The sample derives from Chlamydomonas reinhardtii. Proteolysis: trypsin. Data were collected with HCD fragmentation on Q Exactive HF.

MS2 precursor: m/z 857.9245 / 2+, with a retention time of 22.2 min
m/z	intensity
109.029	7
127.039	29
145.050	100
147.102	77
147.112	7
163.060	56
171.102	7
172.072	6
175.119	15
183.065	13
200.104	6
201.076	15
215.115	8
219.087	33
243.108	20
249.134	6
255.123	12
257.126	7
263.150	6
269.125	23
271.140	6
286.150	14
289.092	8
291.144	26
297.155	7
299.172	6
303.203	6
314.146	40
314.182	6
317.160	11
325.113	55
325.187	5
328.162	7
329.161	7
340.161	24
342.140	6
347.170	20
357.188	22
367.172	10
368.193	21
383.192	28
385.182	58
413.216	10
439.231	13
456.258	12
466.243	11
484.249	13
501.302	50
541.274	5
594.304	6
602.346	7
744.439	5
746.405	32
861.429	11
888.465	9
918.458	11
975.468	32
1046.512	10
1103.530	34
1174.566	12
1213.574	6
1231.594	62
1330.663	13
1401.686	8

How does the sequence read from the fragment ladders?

Precursor: m/z 857.9245; charge: 2+; neutral mass: 1713.834 Da.

Starting from water plus a proton (19.018), the y series reads from the C-terminus:
y1 147.112: +128.094 = K
y? 303.203: +156.091 = tentatively R, or G + V, order unknown
y? 501.302: +198.099 = tentatively P + T, order unknown
y? 602.346: +101.044 = T
y? 746.405: +144.059 = tentatively G + S, order unknown
y? 861.429: +115.024 = possibly D
y? 918.458: +57.029 = G
y? 975.468: +57.010 = G
y? 1046.512: +71.044 = A
y? 1103.530: +57.018 = G
y? 1174.566: +71.036 = A
y? 1231.594: +57.028 = G
y? 1330.663: +99.069 = V
y? 1401.686: +71.023 = A
Difference between MH+ and the last y ion: 313.16 = an open gap

Series: b; read from: N-terminus; start: a proton (1.007):
b? 172.072: +171.065 = tentatively G + N, order unknown
b? 243.108: +71.036 = A
b? 314.146: +71.038 = A
b? 385.182: +71.036 = A
b? 484.249: +99.067 = V
b? 541.274: +57.025 = G

Partial sequence: [171.065 Da]AAAVGAGAGG[115.024 Da][144.059 Da]T[198.099 Da][156.091 Da]K.

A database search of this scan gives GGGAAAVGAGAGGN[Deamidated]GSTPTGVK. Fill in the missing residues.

Gap 171.065 -> GGG (171.064)
Gap 115.024 -> N[Deamidated] (115.027)
Gap 144.059 -> GS (144.053)
Gap 198.099 -> PT (198.100)
Gap 156.091 -> GV (156.090)
Calculated mass 1713.828 Da; observed 1713.834 Da.

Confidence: almost certain, 99%
Marked peaks: 147.112 = y1, 172.072 = b3, 200.104 = GAA internal, 215.115 = a4, 243.108 = b4, 257.126 = GGAA internal, 271.140 = GAAA internal, 286.150 = a5, 299.172 = AAVG internal, 303.203 = y3, 314.146 = b5, 357.188 = a6, 367.172 = b6-18, 385.182 = b6, 456.258 = a7, 466.243 = b7-18, 484.249 = b7, 501.302 = y5, 541.274 = b8, 594.304 = b9-18, 602.346 = y6, 746.405 = y8, 861.429 = y9, 918.458 = y10, 975.468 = y11, 1046.512 = y12, 1103.530 = y13, 1174.566 = y14, 1213.574 = y15-18, 1231.594 = y15, 1330.663 = y16, 1401.686 = y17